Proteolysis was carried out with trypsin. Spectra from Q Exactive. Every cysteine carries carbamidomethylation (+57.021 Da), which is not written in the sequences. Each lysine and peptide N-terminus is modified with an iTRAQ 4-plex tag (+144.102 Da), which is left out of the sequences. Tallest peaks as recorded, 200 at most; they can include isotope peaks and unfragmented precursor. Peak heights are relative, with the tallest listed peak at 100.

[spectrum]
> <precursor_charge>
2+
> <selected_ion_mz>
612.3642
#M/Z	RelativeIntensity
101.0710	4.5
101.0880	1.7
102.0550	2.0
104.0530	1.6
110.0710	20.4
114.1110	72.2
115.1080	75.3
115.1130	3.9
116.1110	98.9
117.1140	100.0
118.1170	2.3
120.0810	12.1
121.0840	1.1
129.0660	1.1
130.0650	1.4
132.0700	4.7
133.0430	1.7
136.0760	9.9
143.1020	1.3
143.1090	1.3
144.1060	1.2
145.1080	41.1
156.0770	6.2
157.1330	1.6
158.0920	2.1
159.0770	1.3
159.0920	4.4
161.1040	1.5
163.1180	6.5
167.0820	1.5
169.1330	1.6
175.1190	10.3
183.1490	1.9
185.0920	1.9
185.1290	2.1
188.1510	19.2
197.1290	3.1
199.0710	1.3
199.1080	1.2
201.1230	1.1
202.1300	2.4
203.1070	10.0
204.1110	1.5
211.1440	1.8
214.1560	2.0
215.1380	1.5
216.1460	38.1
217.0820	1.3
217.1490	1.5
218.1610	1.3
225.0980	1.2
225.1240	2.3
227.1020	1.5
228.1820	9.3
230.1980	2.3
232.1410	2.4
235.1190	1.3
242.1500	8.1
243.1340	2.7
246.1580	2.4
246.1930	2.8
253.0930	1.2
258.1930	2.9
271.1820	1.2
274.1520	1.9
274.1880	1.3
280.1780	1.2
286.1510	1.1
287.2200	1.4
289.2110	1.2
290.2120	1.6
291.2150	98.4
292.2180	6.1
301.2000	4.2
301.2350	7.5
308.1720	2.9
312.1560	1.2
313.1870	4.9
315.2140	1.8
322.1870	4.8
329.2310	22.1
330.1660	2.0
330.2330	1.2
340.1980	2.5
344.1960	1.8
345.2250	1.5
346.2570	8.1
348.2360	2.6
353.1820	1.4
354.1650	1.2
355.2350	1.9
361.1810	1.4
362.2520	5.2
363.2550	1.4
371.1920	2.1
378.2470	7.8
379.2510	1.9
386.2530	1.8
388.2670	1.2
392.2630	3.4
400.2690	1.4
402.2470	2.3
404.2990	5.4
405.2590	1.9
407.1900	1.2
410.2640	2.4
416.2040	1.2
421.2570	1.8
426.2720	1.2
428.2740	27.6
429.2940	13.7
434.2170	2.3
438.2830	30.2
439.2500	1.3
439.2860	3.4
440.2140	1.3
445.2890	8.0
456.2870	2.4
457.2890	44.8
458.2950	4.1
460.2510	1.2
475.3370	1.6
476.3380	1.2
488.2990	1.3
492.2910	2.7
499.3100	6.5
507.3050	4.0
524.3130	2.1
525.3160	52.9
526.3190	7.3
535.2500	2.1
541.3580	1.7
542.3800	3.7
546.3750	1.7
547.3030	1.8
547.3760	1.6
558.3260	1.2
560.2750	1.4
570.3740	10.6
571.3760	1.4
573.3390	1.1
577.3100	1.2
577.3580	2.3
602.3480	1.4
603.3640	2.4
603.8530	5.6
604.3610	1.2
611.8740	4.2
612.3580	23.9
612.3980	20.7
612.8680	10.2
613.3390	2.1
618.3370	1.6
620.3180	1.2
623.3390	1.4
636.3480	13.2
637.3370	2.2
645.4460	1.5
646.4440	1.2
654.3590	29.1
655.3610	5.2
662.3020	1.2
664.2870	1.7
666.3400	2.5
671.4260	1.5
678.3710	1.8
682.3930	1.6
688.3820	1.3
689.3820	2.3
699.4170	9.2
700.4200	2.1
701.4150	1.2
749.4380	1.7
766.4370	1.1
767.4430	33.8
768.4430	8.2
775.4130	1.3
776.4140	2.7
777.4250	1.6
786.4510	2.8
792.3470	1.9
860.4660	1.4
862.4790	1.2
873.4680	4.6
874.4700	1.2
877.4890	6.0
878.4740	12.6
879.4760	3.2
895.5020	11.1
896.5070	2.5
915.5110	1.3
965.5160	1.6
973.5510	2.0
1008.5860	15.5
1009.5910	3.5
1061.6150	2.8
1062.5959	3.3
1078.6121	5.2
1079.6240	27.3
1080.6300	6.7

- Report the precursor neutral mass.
  Result 1222.714 Da; calc: (m/z − 1.00728) × 2.

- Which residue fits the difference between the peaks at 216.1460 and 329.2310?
  Gap: 113.0850 | Match: leucine or isoleucine (L/I) | Residue mass: 113.0841

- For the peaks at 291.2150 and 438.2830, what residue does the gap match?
  Gap of 147.0680 observed, consistent with residue mass 147.0684 for phenylalanine (F).

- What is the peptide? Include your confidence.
  ALQLESFK
Certainty: 99%

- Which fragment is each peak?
  y1+ (291.2150), y2+ (438.2830), y3+ (525.3160), y4+ (654.3590), y5+ (767.4430), y6+ (895.5020), y7+ (1008.5860), b1+ (216.1460), b2+ (329.2310), b3+ (457.2890), b4+ (570.3740), b5+ (699.4170), b6+ (786.4510), y1-NH3+ (274.1880), y2-NH3+ (421.2570), y3-H2O+ (507.3050), y4-H2O+ (636.3480), y4-NH3+ (637.3370), y5-H2O+ (749.4380), y6-H2O+ (877.4890), y6-NH3+ (878.4740), y6-H2O++ (439.2500), b5-NH3+ (682.3930), b7-H2O+ (915.5110), a1+ (188.1510), a2+ (301.2350), a3+ (429.2940), a4+ (542.3800), a5+ (671.4260), parent-H2O++ (603.3640), parent-NH3++ (603.8530), ES-H2O internal (199.0710), LQ-CO internal (214.1560), LE-CO internal (215.1380), ES internal (217.0820), LE-H2O internal (225.1240), LQ internal (242.1500), LE internal (243.1340), LES-H2O internal (312.1560), LES internal (330.1660), QLE-H2O internal (353.1820), LQL internal (355.2350), QLE internal (371.1920), immonium Q (101.0710), immonium E (102.0550), immonium F (120.0810), tag ion (145.1080), tag reporter (114.1110), tag reporter (115.1080), tag reporter (115.1130), tag reporter (116.1110), tag reporter (117.1140), tag reporter isotope (118.1170), immonium F isotope (121.0840), b1+ isotope (217.1490), y1+ isotope (292.2180), b2+ isotope (330.2330), y2+ isotope (439.2860), b3+ isotope (458.2950), y3+ isotope (526.3190), b4+ isotope (571.3760), y4+ isotope (655.3610), b5+ isotope (700.4200), y5+ isotope (768.4430), y6-NH3+ isotope (879.4760), y6+ isotope (896.5070), y7+ isotope (1009.5910)

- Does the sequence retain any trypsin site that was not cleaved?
  There are none.

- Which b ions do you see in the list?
  b1, b2, b3, b4, b5 and b6.

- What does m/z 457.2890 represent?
  The signal at m/z 457.2890 is annotated b3+: the first 3 residues (ALQ), charge 1+.